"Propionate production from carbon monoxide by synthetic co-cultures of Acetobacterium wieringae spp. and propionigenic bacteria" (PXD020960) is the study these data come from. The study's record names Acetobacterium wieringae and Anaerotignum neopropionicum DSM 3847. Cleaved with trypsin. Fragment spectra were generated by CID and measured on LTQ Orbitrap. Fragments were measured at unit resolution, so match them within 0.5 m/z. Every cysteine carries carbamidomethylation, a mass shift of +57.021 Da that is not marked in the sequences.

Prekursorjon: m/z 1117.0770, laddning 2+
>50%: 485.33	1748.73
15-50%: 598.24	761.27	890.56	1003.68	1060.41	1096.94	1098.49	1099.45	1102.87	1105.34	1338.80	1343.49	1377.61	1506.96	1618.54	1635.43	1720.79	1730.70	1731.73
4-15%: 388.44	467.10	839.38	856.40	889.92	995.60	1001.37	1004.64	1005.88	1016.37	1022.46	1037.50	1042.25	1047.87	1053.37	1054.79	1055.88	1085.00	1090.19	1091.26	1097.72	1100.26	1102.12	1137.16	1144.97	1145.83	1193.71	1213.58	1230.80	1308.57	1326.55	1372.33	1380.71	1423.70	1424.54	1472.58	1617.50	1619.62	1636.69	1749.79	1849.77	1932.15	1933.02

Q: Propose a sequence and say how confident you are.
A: NIGVETLENM[Oxidation]IIEYLPSPGK [99%]

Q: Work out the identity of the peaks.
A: 485.33 y5 | 598.24 y6 | 761.27 y7 | 890.56 y8 | 1377.61 y12 | 1720.79 y15 | 1849.77 y16 | 1060.41 y19++ | 856.40 b8 | 1343.49 b12 | 1472.58 b13 | 1635.43 b14 | 1748.73 b15 | 467.10 y5-H2O | 1098.49 y10-H2O | 839.38 b8-NH3 | 1099.45 b10-H2O | 1213.58 b11-NH3 | 1326.55 b12-NH3 | 1617.50 b14-H2O | 1618.54 b14-NH3 | 1730.70 b15-H2O | 1731.73 b15-NH3 | 1003.68 y18++ or y9 | 1749.79 b15 isotope

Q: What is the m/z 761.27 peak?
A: The ion at m/z 761.27 is y7, corresponding to the last 7 residues (YLPSPGK), charge 1+.

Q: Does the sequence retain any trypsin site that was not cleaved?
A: No site was missed.

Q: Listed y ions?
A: y5, y6, y7, y8, y12, y15, y16 and y19.